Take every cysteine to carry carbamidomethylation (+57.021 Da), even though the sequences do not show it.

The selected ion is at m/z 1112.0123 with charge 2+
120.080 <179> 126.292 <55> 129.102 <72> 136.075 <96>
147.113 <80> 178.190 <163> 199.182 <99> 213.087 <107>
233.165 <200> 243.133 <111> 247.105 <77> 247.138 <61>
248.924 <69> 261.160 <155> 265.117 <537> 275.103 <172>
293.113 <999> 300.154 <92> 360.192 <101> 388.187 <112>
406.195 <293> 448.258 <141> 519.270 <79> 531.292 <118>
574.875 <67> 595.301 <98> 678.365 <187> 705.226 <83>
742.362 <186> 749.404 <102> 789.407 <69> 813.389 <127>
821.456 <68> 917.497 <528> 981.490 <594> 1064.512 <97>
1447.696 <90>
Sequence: EYIIEGFENM(+15.99)PAAFM(+15.99)GMLK (90%)
PTMs: oxidation on M10 and oxidation on M15 | Molecular formula: C100H151N21O30S3 | Share of listed intensity explained: 71% | Bond coverage: 6 of 18 | Measured neutral mass: 2222.010 Da | Residues the ladder does not order: E1-Y2, I4-M10, P11-A13, F14-M15, G16-L18
Identified fragments: 293.113 -> b2, 981.490 -> y9, 265.117 -> a2, 917.497 -> y9-CH4SO, 406.195 -> b3, 678.365 -> y6-CH4SO, 742.362 -> y6, 120.080 -> Imm-F, 275.103 -> b2-H2O, 448.258 -> y4, 531.292 -> y5-CH4SO, 388.187 -> b3-H2O, 243.133 -> internal IE, 749.404 -> y7-CH4SO, 136.075 -> Imm-Y, 300.154 -> internal IEG, 147.113 -> y1, 129.102 -> y1-H2O

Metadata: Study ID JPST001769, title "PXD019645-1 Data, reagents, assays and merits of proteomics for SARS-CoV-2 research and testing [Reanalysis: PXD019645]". Digestion protease: trypsin. The instrument used was Orbitrap Fusion Lumos.